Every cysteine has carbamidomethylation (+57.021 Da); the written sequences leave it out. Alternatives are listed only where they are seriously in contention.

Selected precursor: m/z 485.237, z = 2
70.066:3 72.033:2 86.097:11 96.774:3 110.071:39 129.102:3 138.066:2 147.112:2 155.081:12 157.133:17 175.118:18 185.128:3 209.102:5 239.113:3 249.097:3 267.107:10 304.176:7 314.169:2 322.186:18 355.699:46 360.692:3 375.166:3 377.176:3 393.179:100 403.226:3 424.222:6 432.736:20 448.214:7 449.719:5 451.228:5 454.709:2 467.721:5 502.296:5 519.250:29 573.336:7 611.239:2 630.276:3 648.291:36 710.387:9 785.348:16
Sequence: AIHEAASDR, 90%
Modifications: none | Matched intensity: 69% | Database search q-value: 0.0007 | Stretches of unproven order: S7-D8
Interpreted peaks: y_1 = 175.118, y_3 = 377.176, y_4 = 448.214, y_5 = 519.250, y_6 = 648.291, y_7 = 785.348, y_7^2+ = 393.179, y_8^2+ = 449.719, b_2 = 185.128, b_3 = 322.186, b_4 = 451.228, y_6-H2O = 630.276, b_3-H2O = 304.176, a_2 = 157.133, internal-HE-CO = 239.113, internal-HE-H2O = 249.097, internal-HE = 267.107, imm. L/I = 86.097, imm. H = 110.071

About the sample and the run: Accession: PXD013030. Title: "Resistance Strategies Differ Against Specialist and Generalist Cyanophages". Experimental condition: organism: Synechococcus; treatment: cyanophage infection. The protein sample was treated with trypsin for digestion. The spectra come from Q Exactive, and fragmentation was by HCD.